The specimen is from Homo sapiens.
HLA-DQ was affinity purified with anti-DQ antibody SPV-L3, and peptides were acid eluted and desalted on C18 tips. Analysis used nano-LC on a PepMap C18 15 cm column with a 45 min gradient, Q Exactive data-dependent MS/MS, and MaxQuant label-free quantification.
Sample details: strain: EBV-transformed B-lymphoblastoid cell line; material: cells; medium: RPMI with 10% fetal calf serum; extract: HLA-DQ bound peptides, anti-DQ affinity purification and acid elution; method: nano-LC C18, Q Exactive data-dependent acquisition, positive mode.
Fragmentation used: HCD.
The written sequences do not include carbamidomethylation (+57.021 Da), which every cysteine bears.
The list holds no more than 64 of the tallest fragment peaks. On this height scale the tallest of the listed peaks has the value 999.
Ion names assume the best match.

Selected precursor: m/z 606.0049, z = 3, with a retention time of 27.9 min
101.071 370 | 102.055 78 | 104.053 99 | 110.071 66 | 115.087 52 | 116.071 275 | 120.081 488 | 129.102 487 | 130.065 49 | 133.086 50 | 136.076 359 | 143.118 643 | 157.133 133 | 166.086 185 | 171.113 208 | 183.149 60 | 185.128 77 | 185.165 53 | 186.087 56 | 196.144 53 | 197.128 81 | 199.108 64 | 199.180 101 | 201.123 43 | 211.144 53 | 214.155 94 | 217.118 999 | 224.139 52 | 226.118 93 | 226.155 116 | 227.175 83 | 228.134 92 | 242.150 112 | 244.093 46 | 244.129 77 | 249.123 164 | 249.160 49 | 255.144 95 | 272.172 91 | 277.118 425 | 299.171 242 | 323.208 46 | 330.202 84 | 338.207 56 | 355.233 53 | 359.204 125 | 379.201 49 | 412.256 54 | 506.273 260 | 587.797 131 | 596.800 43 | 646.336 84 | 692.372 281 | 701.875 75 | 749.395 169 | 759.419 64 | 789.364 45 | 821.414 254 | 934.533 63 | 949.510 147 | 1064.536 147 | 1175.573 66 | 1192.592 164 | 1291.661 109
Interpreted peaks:
272.172,y2 +PR
359.204,y3 +S
506.273,y4 +F
692.372,y6 +SV
821.414,y7 +E
949.510,y8 +K
1064.536,y9 +D
1192.592,y10 +Q
596.800,y10(2+)
1291.661,y11 +V
646.336,y11(2+)
759.419,y13(2+) +LI
171.113,b2 +GI
299.171,b3 +Q
412.256,b4 +L
255.144,y2-NH3
1175.573,y10-NH3
587.797,y10-H2O(2+)
143.118,a2
355.233,internal IQL
101.071,imm(Q)
102.055,imm(E)
120.081,imm(F)
Top hit: GIQLIVQDKESVFSPR (almost certain, 99%)
Mass error: +2.1 ppm | Taxon: Homo sapiens